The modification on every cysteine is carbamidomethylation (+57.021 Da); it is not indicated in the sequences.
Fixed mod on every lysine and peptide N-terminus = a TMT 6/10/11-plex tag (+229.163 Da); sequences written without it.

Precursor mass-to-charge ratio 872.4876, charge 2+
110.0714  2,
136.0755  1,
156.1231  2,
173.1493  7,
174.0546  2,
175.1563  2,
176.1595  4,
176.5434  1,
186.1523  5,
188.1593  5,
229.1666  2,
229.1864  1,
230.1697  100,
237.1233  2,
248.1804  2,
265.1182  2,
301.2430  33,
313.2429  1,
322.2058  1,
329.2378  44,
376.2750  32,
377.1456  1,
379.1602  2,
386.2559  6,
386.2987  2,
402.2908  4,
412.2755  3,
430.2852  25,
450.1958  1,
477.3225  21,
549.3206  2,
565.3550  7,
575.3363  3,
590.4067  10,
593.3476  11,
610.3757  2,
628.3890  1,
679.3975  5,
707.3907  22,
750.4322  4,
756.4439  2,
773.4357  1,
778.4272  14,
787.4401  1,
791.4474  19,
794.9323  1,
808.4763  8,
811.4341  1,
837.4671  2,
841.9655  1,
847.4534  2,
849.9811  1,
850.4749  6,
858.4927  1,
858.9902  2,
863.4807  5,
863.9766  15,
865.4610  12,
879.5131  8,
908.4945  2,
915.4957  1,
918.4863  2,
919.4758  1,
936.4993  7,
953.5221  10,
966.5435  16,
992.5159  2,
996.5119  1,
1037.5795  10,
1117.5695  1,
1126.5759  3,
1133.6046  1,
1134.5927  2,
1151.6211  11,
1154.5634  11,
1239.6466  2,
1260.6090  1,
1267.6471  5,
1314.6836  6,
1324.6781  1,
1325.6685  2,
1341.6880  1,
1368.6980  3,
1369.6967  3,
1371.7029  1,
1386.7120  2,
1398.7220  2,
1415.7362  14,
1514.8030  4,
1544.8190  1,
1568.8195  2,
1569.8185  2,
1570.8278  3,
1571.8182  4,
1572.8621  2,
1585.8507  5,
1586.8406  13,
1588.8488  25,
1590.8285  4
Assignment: VTYNASAW(+31.99)LTK
Posterior probability: 0.90
Close rivals: none found
Formula: C74[13C]8H128N16[15N]2O23 | Precursor mass error: -0.1 ppm | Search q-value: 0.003 | From protein: Myosin-11 (MYH11, P10587) | Protein's organism: Gallus gallus | Measured neutral mass: 1742.961 Da
Peak identities: immonium Y = 136.0755, intact tag = 230.1697, internal TY-CO = 237.1233, internal TY = 265.1182, a1 = 301.2430, b1 = 329.2378, y1 = 376.2750, internal SAW(+31.99) = 377.1456, internal TYN = 379.1602, a2 = 402.2908, b2-H2O = 412.2755, b2 = 430.2852, internal TYNA = 450.1958, y2 = 477.3225, a3 = 565.3550, b3-H2O = 575.3363, y3 = 590.4067, b3 = 593.3476, a4 = 679.3975, b4 = 707.3907, a5 = 750.4322, b5 = 778.4272, y4-NH3 = 791.4474, y4 = 808.4763, a6 = 837.4671, b6-H2O = 847.4534, precursor-H2O++ = 863.4807, precursor-NH3++ = 863.9766, b6 = 865.4610, y5 = 879.5131, b7-H2O = 918.4863, b7-NH3 = 919.4758, b7 = 936.4993, y6 = 966.5435, y7 = 1037.5795, a8 = 1126.5759, y8-H2O = 1133.6046, y8-NH3 = 1134.5927, y8 = 1151.6211, b8 = 1154.5634, a9 = 1239.6466, b9 = 1267.6471, y9 = 1314.6836, b10 = 1368.6980, b10 iso1 = 1369.6967, y10 = 1415.7362

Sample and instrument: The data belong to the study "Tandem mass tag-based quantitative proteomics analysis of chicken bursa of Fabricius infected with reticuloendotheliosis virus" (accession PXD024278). The sample originates from Gallus gallus. Conditions of this sample: strain: specific-pathogen-free chicken; material: bursa of Fabricius; fraction: 5. Digested with trypsin. MS instrument: Q Exactive Plus | fragmentation: HCD.